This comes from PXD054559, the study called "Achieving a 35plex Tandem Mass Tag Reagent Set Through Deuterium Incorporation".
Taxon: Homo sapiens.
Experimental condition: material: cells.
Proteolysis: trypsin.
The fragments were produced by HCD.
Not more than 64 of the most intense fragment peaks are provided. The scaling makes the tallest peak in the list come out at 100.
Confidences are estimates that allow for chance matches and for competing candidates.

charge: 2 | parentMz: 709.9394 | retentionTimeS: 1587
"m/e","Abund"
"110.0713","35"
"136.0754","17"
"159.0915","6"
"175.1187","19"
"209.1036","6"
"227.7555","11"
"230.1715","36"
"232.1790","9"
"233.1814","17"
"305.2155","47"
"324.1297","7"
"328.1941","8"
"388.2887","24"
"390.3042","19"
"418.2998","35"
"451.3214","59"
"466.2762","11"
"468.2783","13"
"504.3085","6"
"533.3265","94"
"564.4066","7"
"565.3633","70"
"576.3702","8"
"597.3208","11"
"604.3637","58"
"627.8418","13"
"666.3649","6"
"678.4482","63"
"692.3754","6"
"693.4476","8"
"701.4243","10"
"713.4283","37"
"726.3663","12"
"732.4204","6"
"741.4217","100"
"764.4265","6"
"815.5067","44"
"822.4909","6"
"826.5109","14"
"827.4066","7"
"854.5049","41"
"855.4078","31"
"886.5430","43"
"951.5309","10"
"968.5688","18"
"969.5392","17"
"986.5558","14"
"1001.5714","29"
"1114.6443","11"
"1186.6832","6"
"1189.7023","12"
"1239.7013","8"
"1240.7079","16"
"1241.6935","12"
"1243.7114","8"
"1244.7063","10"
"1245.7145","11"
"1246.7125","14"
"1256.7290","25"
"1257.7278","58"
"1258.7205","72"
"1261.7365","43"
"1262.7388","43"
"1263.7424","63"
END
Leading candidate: [+304.2071]-IDAHLNK[+304.2071]
Match probability: 90%
Elemental formula: C51[13C]14H109N13[15N]4O17 | Cleavages seen: 6 of 6 | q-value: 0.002 | Species: Homo sapiens
Explained peaks:
b_4: 741.4217
b_2: 533.3265
y_2: 565.3633
y_3: 678.4482
y_1: 451.3214
b_3: 604.3637
cleaved tag: 305.2155
y_4: 815.5067
y_5: 886.5430
b_5: 854.5049
a_4: 713.4283
b_1: 418.2998
imm. H: 110.0713
y_6: 1001.5714
a_1: 390.3042
a_5: 826.5109
precursor-NH3++: 701.4243
b_6-NH3: 951.5309
a_3: 576.3702
DAH internal: 324.1297
AH internal: 209.1036